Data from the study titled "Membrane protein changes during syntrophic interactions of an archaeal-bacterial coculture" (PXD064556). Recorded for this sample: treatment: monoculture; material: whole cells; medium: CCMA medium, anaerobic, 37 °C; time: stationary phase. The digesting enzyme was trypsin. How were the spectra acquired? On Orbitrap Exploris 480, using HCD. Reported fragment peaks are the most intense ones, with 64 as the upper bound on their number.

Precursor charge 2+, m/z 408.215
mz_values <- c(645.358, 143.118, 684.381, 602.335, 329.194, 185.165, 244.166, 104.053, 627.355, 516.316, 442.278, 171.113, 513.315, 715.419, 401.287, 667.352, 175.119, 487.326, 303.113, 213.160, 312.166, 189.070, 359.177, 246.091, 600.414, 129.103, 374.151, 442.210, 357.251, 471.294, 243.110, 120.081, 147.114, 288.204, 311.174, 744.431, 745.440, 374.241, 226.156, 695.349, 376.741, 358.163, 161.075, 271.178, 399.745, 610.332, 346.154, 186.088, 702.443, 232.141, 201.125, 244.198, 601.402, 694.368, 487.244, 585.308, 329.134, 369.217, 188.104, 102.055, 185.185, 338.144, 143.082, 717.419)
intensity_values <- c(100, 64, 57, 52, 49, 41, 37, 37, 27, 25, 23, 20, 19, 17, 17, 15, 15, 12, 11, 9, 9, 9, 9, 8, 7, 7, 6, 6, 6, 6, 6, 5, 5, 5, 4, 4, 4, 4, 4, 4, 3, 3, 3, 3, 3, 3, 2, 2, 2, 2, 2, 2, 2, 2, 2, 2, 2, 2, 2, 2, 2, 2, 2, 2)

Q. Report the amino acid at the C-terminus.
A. It is arginine (R).

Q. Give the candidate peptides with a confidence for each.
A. MGNALPGR [confident, 99%]

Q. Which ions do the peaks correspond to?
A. 104.053 (immonium M), 161.075 (a2), 175.119 (y1), 189.070 (b2), 232.141 (y2), 243.110 (internal GNA), 303.113 (b3), 312.166 (y3-NH3), 329.194 (y3), 346.154 (a4), 374.151 (b4), 442.278 (y4), 513.315 (y5), 610.332 (y6-NH3), 627.355 (y6), 667.352 (y7-NH3), 684.381 (y7)

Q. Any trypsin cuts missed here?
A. The peptide contains none.